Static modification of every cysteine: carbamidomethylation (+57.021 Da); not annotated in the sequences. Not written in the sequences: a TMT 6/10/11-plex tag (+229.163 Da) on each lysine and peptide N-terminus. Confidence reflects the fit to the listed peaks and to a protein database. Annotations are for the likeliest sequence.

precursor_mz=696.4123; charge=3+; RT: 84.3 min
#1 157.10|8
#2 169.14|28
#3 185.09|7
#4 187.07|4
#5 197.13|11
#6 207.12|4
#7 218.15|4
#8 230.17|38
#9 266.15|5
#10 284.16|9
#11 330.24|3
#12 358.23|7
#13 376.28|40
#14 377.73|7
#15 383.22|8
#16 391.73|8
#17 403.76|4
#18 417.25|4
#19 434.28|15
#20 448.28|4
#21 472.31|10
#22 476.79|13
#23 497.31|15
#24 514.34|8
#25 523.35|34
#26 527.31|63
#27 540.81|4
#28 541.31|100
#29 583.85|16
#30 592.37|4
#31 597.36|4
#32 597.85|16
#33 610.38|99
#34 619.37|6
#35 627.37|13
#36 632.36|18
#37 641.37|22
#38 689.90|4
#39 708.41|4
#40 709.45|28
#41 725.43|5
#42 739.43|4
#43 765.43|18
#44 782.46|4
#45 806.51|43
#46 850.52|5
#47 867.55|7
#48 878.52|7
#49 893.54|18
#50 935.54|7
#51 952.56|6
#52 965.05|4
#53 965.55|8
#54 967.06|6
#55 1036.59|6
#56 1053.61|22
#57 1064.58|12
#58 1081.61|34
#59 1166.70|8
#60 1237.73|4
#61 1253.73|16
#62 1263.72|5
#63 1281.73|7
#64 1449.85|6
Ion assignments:
- 541.31: b_8(2+)
- 610.38: y_3
- 806.51: y_5
- 376.28: y_1
- 230.17: whole tag
- 1081.61: b_8
- 523.35: y_2
- 169.14: int(PV-CO)
- 709.45: y_4
- 1053.61: a_8
- 641.37: b_10(2+)
- 632.36: b_10-H2O(2+)
- 765.43: b_5-NH3
- 893.54: y_6
- 1253.73: a_10
- 597.85: b_9(2+)
- 497.31: b_2-NH3
- 476.79: b_7(2+)
- 1064.58: b_8-NH3
- 197.13: int(PV)
- 284.16: int(SPV)
- 383.22: b_5-NH3(2+)
- 391.73: b_5(2+)
- 514.34: b_2
- 157.10: int(SP-CO)
- 185.09: int(SP)
- 358.23: b_1
- 878.52: b_6-NH3
- 935.54: b_7-NH3
- 1281.73: b_10
- 952.56: b_7
- 1263.72: b_10-H2O
- 266.15: int(SPV-H2O)
- 725.43: b_4
- 708.41: b_4-NH3
- 448.28: b_6(2+)
- 689.90: b_11(2+)
- 739.43: b_12(2+)
- 187.07: int(GE)
- 592.37: y_3-H2O
- 403.76: y_5(2+)
- 782.46: b_5
- 330.24: a_1
Peptide matches:
1) QRPNGIGEISPVSFK (prob. 99%)
PTMs: only the fixed ones
Formula: C88[13C]8H157N23[15N]2O26
Monoisotopic mass: 2086.1941 Da
Mass error: +10.1 ppm
Cleavages seen: 13 of 14
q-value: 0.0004
Protein match: CRISPR-associated protein TM1801 (Dhaf_2185, B8FSK8)
Precursor neutral mass: 2086.215 Da
Order not fixed by the main ion series: P3-N4

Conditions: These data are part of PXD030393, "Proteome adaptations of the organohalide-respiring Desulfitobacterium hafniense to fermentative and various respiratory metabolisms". The biological source of the sample is Desulfitobacterium hafniense DCB-2. Sample details: strain: DCB-2; material: cells; extract: OFF-Gel peptide fraction; fraction: 12. The enzyme used for digestion was trypsin. The peptide ions were fragmented by HCD; the mass spectrometer was Orbitrap Fusion Lumos.